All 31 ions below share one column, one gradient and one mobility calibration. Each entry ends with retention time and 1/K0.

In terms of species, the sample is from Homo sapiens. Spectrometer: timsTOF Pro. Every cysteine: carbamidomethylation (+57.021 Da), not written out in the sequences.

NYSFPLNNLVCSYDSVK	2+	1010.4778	82.7	1.199
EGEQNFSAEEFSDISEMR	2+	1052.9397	69.2	1.187
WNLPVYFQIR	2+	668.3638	88.1	0.955
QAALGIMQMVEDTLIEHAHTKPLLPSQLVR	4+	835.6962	100.8	0.995
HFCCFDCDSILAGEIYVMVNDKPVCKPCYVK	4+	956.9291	82.2	1.119
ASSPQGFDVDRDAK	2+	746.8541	28.4	1.007
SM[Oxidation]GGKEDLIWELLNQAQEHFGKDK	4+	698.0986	87.7	0.909
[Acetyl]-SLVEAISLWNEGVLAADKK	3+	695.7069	107.2	0.947
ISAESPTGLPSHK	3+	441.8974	29.3	0.780
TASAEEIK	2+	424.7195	11.5	0.795
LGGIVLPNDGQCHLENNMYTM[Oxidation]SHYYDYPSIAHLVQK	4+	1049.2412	75.2	1.170
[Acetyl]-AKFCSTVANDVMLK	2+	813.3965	39.7	1.049
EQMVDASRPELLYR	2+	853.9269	49.5	1.124
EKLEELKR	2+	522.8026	15.5	0.861
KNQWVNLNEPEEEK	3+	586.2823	39.8	0.825
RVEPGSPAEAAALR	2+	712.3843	32.1	0.990
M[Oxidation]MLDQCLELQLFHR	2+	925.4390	74.6	1.210
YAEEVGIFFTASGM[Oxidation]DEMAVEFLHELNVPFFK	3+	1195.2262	113.7	1.136
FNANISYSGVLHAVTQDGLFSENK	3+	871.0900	86.5	0.987
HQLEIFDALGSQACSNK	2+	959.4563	61.2	1.139
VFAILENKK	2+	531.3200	37.8	0.905
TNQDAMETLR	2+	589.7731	30.8	0.893
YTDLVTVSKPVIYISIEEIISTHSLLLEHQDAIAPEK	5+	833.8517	105.0	1.056
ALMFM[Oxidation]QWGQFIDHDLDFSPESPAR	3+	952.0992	99.2	1.002
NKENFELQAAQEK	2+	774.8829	29.2	1.016
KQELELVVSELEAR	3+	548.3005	68.4	0.860
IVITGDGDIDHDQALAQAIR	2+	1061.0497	61.6	1.236
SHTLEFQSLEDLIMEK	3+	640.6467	85.8	0.908
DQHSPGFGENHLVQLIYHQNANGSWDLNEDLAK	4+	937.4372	77.8	1.053
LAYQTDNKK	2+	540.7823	3.2	0.874
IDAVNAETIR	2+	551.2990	37.5	0.904